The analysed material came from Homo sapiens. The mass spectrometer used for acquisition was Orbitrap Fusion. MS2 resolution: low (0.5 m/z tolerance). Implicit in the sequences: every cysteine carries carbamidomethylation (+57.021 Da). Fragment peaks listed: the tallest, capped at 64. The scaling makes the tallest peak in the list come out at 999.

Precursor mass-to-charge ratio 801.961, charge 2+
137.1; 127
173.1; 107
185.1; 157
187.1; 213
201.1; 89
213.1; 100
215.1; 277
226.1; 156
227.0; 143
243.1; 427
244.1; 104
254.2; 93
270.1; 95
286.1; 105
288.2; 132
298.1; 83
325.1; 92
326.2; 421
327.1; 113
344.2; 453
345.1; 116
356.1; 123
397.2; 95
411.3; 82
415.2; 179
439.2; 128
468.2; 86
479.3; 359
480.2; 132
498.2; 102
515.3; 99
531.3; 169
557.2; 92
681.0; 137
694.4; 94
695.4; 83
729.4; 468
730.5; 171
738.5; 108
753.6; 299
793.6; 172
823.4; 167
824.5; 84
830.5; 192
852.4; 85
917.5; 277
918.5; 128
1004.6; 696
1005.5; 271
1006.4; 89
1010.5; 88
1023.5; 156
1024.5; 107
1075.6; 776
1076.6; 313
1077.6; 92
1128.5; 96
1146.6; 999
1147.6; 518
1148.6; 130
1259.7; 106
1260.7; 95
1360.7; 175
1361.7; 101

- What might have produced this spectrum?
  IETIAASSTPTPIR(+10)K(+8), 0.99

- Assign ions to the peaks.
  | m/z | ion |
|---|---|
| 531.3 | y4 |
| 729.4 | y6 |
| 830.5 | y7 |
| 917.5 | y8 |
| 1004.6 | y9 |
| 1075.6 | y10 |
| 1146.6 | y11 |
| 1259.7 | y12 |
| 1360.7 | y13 |
| 681.0 | y13^2+ |
| 243.1 | b2 |
| 344.2 | b3 |
| 137.1 | y1-18 |
| 326.2 | b3-18 |
| 439.2 | b4-18 |
| 215.1 | a2 |
| 730.5 | y6 M+1 |
| 918.5 | y8 M+1 |
| 1005.5 | y9 M+1 |
| 1076.6 | y10 M+1 |
| 1147.6 | y11 M+1 |
| 1260.7 | y12 M+1 |
| 1361.7 | y13 M+1 |

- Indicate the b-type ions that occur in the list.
  b2 and b3.